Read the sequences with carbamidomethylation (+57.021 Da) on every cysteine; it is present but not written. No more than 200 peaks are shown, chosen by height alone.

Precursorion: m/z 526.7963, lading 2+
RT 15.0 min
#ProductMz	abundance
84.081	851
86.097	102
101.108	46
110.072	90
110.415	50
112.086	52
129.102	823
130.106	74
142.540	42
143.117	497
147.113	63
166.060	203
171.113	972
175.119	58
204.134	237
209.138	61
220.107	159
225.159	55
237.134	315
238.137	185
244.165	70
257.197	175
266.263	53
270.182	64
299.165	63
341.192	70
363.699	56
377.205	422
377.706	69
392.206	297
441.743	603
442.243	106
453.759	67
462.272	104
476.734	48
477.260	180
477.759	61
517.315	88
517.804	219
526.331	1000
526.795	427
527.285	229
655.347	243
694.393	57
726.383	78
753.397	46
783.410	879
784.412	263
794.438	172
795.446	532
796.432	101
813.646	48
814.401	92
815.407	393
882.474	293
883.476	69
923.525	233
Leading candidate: VAVGASNLHGK
Certainty: very high
Next best: none close
Molecular formula: C45H77N15O14; Mass error: +0.6 ppm; Matched intensity: 58%; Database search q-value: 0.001; Source protein: Peptidase S1 domain-containing protein (PSYICH_LOCUS2182, A0A9P0G350); Residues: 83-93; Organism: Psylliodes chrysocephalus; Measured neutral mass: 1051.578 Da
Labelled peaks:
y1: 147.113
y2: 204.134
y3: 341.192
y6: 655.347
y7: 726.383
y7^2: 363.699
y8: 783.410
y8^2: 392.206
y9: 882.474
y9^2: 441.743
y10^2: 477.260
b2: 171.113
b3: 270.182
y1-H2O: 129.102
b8-H2O: 694.393
a2: 143.117
p^2: 526.795
immonium K-NH3: 84.081
immonium L/I: 86.097
immonium K: 101.108
immonium H: 110.072
y1-H2O+i: 130.106
y9^2+i: 442.243
y10^2+i: 477.759
y8+i: 784.412
y9+i: 883.476

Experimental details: Material from Psylliodes chrysocephalus was analysed. Sample conditions: material: whole body, adult females (pool of 4). Proteolytic enzyme: trypsin. Acquisition details: instrument Q Exactive, fragmentation HCD.